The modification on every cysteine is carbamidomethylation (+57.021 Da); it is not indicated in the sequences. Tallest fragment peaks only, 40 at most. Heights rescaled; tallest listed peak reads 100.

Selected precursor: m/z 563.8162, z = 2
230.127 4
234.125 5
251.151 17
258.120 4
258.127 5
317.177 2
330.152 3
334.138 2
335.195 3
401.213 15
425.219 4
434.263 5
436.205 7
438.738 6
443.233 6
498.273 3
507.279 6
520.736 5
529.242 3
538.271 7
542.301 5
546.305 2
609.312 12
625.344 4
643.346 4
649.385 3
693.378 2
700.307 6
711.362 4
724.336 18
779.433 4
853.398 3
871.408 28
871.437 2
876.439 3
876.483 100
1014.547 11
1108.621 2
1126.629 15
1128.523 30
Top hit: LHPMTLVTSK - near certain
PTMs: none | Formula: C50H87N13O14S | Theoretical neutral mass: 1125.6216 Da | Precursor mass error: -3.3 ppm | Intensity explained: 46% | Bond coverage: 5 of 9 | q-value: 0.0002 | From protein: Glucose-1-phosphate thymidylyltransferase (CCNA_01199, A0A0H3C7C7) | Position in protein: 14-23 | Organism: Caulobacter vibrioides | Observed mass: 1125.618 Da
Interpreted peaks:
335.195  y3
434.263  y4
779.433  y7
876.483  y8
507.279  y9++
251.151  b2
693.378  b6
498.273  y9-H2O++
1126.629  p
330.152  internal PMT
443.233  internal PMTL
542.301  internal PMTLV
643.346  internal PMTLVT
Probable co-eluting peptide: AWFDAHPER [z=2] - b2 258.127, y3 401.213, y5 609.312, y6 724.336, y7 871.408

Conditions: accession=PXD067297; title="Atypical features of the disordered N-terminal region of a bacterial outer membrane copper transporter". The origin of the sample is Caulobacter vibrioides NA1000. Recorded for this sample: strain: NA1000; medium: PYE. Proteolysis was carried out with trypsin. MS/MS acquired on timsTOF Pro.